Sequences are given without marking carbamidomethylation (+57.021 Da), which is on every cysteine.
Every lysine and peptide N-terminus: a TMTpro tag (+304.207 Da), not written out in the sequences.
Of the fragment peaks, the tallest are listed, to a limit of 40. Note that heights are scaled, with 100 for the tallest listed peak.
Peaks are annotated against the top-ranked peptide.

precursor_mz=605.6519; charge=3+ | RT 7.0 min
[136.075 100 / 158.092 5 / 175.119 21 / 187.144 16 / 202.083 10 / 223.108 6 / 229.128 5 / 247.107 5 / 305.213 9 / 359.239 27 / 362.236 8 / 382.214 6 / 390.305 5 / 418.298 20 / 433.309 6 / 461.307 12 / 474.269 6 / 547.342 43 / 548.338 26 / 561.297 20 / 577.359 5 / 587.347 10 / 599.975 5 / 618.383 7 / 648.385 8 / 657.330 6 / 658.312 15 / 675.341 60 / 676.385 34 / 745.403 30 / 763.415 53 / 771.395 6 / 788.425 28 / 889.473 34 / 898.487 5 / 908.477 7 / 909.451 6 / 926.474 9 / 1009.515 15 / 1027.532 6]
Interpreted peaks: 136.075: imm Y | 158.092: y1-NH3 | 175.119: y1 | 202.083: int(NS) | 229.128: y2-NH3 | 305.213: intact tag | 359.239: y3 | 390.305: a1 | 418.298: b1 | 474.269: y4 | 547.342: b2 | 561.297: y5 | 599.975: parent-NH3^3 | 648.385: a3 | 657.330: y6-H2O | 658.312: y6-NH3 | 675.341: y6 | 676.385: b3 | 745.403: b4-H2O | 763.415: b4 | 771.395: y7-NH3 | 788.425: y7 | 889.473: y8 | 898.487: a5 | 908.477: b5-H2O | 926.474: b5 | 1009.515: b6-H2O | 1027.532: b6
Likeliest peptide: LEESYTLNSDLAR
Chance of being right: 99%
PTMs: only the fixed ones
Bond coverage: 11 of 12
From protein: Leukocyte elastase inhibitor (SERPINB1, P30740)
Location: 278-290
Taxon: Homo sapiens

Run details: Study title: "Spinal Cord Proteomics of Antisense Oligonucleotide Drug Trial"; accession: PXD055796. Sample organism: Homo sapiens. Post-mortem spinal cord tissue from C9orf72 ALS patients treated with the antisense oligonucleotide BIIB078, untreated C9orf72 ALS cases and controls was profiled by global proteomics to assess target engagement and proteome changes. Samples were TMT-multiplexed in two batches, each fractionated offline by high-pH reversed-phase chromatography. Experimental condition: run type: fraction series; material: spinal cord tissue; extract: high-pH reversed-phase peptide fraction; fraction: 54. For digestion, trypsin was used. Fragment spectra were generated by HCD and measured on Orbitrap Astral.